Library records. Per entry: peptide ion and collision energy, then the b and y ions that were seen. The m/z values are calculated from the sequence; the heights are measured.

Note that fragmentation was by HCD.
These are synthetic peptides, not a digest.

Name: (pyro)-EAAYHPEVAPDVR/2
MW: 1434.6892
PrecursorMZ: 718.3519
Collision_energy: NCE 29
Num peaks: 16
175.119 8 y1
274.187 100 y2
441.738 4 y8++
486.267 5 y4
510.267 9 y9++
554.236 45 b5
557.304 6 y5
591.799 2 y10++
656.373 6 y6
780.331 6 b7
785.415 4 y7
879.400 7 b8
882.468 97 y8
950.437 10 b9
1019.527 4 y9
1162.516 36 b11

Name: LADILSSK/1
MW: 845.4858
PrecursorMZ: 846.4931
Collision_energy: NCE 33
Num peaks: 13
147.113 8 y1
185.128 7 b2
234.145 14 y2
300.155 100 b3
321.177 58 y3
413.239 52 b4
434.261 37 y4
526.324 10 b5
547.345 20 y5
613.356 6 b6
662.372 11 y6
700.388 2 b7
733.409 5 y7

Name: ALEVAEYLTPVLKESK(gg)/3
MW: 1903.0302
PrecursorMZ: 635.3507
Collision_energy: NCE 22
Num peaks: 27
185.128 40 b2
261.156 4 y1
314.171 28 b3
348.188 3 y2
413.239 14 b4
457.769 56 y7++
477.230 4 y3
484.277 8 b5
508.293 18 y8++
564.835 6 y9++
605.325 6 y4
613.319 7 b6
646.366 13 y10++
710.888 18 y11++
718.409 9 y5
746.406 53 y12++
776.383 10 b7
795.940 46 y13++
817.478 3 y6
860.462 100 y14++
889.467 10 b8
914.531 59 y7
917.004 2 y15++
990.514 6 b9
1015.578 14 y8
1128.662 4 y9
1291.726 2 y10

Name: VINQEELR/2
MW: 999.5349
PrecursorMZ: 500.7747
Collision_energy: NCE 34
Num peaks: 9
175.119 39 y1
213.160 15 b2
288.203 18 y2
327.203 2 b3
417.246 12 y3
546.288 15 y4
674.347 18 y5
788.390 100 y6
901.474 12 y7

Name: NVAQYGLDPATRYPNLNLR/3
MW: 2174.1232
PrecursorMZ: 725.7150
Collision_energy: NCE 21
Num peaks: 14
214.119 52 b2
285.156 20 b3
413.214 13 b4
576.278 12 b5
633.299 2 b6
657.867 38 y11++
715.381 14 y12++
746.383 2 b7
771.923 9 y13++
800.434 62 y14++
861.410 3 b8
881.965 65 y15++
945.995 41 y16++
981.513 100 y17++

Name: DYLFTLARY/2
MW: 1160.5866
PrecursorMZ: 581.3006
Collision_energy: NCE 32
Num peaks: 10
182.081 4 y1
279.098 61 b2
338.182 3 y2
392.182 14 b3
409.219 12 y3
522.303 17 y4
623.351 60 y5
753.382 3 b6
770.420 100 y6
883.504 42 y7

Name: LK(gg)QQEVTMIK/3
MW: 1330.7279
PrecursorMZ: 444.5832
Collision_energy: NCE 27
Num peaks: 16
147.113 35 y1
242.648 6 b3++
246.646 4 y4++
260.197 36 y2
306.677 5 b4++
356.229 19 b2
371.198 18 b5++
391.237 19 y3
471.256 10 b7++
484.288 19 b3
492.285 100 y4
591.353 49 y5
609.829 19 y9++
612.346 16 b4
720.396 23 y6
741.389 20 b5

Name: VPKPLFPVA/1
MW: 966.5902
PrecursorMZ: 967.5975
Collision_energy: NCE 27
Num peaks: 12
197.128 4 b2
286.176 15 y3
325.223 6 b3
422.276 2 b4
433.245 9 y4
535.360 11 b5
643.381 37 y6
682.429 100 b6
771.476 12 y7
779.481 5 b7
868.529 6 y8
878.550 12 b8